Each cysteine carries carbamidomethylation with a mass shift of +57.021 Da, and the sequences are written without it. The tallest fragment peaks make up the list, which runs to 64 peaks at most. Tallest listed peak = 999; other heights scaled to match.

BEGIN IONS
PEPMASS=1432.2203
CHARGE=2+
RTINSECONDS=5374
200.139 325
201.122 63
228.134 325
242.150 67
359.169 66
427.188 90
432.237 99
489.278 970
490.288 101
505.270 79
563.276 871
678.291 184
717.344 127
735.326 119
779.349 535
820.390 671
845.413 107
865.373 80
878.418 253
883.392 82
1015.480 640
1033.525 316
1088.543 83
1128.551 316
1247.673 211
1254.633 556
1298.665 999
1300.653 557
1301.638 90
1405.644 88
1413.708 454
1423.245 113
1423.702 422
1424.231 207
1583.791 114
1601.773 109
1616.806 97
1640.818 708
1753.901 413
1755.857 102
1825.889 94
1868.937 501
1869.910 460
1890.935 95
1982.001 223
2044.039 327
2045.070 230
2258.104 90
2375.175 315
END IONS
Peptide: NITDYGAFIDLGGIDGLLHVTDMAWR - 0.90
Formula: C129H195N33O39S
Bonds covered: 16 of 25
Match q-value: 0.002
Measured neutral mass: 2862.426 Da
Residues whose order the peaks leave open: N1-I2, T3-A7, G13-I14, G16-L17, A24-R26
Peak annotations:
200.139	a2
201.122	int VT
228.134	b2
427.188	b4-NH3
432.237	y3
563.276	y4
678.291	y5
735.326	b7
779.349	y6
865.373	b8-NH3
878.418	y7
1015.480	y8
1128.551	y9
1298.665	y11
1413.708	y12
1423.702	prec-NH3++
1583.791	y14
1640.818	y15
1753.901	y16
1868.937	y17
1982.001	y18

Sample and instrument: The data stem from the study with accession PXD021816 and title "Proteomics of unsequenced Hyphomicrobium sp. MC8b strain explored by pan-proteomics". In terms of species, the sample is from Hyphomicrobium sp. MC8b. Recorded for this sample: strain: MC8b; material: cells; medium: mineral minimal medium; time: exponential phase; genome: PRJEB40967. The protein sample was treated with trypsin for digestion. Run on Q Exactive HF.